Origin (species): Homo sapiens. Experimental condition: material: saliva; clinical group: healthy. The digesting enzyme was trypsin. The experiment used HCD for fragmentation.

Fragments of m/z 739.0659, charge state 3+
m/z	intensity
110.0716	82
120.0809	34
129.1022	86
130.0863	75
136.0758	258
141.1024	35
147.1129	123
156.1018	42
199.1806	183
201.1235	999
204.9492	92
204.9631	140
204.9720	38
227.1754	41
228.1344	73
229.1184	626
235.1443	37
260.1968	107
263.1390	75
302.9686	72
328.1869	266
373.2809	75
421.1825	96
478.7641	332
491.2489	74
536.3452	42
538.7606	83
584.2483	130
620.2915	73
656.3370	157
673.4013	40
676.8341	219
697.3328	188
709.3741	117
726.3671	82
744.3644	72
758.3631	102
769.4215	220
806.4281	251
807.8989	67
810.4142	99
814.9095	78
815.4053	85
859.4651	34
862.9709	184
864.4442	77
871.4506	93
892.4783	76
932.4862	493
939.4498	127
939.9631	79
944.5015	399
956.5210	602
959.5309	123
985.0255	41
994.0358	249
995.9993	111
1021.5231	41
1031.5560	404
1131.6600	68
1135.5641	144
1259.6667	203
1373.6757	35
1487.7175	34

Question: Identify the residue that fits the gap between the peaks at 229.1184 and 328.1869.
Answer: The residue matching the gap of 99.0685 is valine (V), residue mass 99.0684.

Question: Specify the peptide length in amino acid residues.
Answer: Length: 19 residues.

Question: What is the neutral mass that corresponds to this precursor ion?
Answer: 2214.176 Da, i.e. (m/z − 1.00728) × 3.

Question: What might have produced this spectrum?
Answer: DIVYIGLRDVDPGEHYILK
Estimated confidence: 99%

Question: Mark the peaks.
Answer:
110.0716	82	imm. H
120.0809	34	none
129.1022	86	y1-H2O
130.0863	75	y1-NH3
136.0758	258	imm. Y
141.1024	35	none
147.1129	123	y1
156.1018	42	none
199.1806	183	int(IL-CO)
201.1235	999	a2
204.9492	92	none
204.9631	140	none
204.9720	38	none
227.1754	41	int(IL)
228.1344	73	none
229.1184	626	b2
235.1443	37	int(VY-CO)
260.1968	107	y2
263.1390	75	int(VY)
302.9686	72	none
328.1869	266	b3
373.2809	75	y3
421.1825	96	int(PGEH)
478.7641	332	y8(2+)
491.2489	74	b4
536.3452	42	y4
538.7606	83	none
584.2483	130	int(PGEHY)
620.2915	73	none
656.3370	157	none
673.4013	40	y5
676.8341	219	none
697.3328	188	int(PGEHYI)
709.3741	117	none
726.3671	82	none
744.3644	72	none
758.3631	102	none
769.4215	220	none
806.4281	251	y14(2+)
807.8989	67	none
810.4142	99	none
814.9095	78	none
815.4053	85	none
859.4651	34	y7
862.9709	184	y15(2+)
864.4442	77	none
871.4506	93	none
892.4783	76	none
932.4862	493	none
939.4498	127	none
939.9631	79	none
944.5015	399	y16(2+)
956.5210	602	y8
959.5309	123	none
985.0255	41	y17-H2O(2+)
994.0358	249	y17(2+)
995.9993	111	none
1021.5231	41	none
1031.5560	404	none
1131.6600	68	none
1135.5641	144	none
1259.6667	203	b11
1373.6757	35	none
1487.7175	34	none

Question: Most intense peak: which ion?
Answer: m/z 201.1235 is due to a2, that is, the first 2 residues (DI), charge 1+, minus CO.

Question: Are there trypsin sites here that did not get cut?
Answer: 1 left uncut: after R8.

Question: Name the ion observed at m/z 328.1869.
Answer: The peak at m/z 328.1869 is assigned to b3, which represents the first 3 residues (DIV), charge 1+.